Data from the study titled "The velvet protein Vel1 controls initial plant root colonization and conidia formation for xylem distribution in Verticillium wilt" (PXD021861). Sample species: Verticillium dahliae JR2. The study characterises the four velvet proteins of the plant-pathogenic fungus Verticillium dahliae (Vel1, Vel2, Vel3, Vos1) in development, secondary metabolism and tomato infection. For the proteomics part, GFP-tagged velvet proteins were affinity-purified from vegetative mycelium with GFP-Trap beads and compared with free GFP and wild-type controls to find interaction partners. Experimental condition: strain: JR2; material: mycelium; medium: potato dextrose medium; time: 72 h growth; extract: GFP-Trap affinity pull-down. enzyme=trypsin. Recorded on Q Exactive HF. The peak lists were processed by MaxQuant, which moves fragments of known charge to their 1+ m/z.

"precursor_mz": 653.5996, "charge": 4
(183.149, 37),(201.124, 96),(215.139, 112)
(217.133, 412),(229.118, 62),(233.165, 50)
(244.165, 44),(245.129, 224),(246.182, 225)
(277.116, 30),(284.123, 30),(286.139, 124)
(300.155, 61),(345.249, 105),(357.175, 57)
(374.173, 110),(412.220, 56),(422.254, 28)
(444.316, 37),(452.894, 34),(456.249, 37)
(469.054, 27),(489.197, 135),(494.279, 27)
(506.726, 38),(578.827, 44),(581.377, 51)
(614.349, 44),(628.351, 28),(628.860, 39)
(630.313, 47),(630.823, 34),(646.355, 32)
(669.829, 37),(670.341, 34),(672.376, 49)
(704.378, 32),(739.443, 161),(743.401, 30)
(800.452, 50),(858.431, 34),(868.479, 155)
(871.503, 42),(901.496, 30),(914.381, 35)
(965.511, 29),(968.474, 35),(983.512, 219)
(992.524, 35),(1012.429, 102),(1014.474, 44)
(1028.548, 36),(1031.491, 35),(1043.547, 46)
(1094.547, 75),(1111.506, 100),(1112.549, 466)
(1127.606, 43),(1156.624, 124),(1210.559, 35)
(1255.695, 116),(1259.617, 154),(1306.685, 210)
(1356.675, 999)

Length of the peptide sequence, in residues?
The peptide is 24 residues long.

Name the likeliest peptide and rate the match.
KPADKFLADLGVPFEDEGTHVVVK (98%)

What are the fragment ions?
201.124 int(DL-CO), 217.133 int(PF-CO), 229.118 int(DL), 245.129 int(PF), 246.182 y2, 277.116 int(FE), 284.123 int(PAD), 286.139 int(DLG), 300.155 int(LAD), 345.249 y3, 357.175 int(ADLG), 412.220 b4, 444.316 y4, 452.894 y12+++, 489.197 int(PFED), 578.827 b11++, 581.377 y5, 628.351 b12++, 630.313 y11++, 669.829 y12-H2O++, 670.341 y12-NH3++, 739.443 y7, 800.452 b7, 868.479 y8, 871.503 b8, 965.511 y9-H2O, 983.512 y9, 1094.547 y10-H2O, 1112.549 y10, 1156.624 b11, 1255.695 b12, 1259.617 y11, 1356.675 y12

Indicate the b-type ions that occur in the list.
b4, b7, b8, b11 and b12.

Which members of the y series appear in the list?
y2, y3, y4, y5, y7, y8, y9, y10, y11 and y12.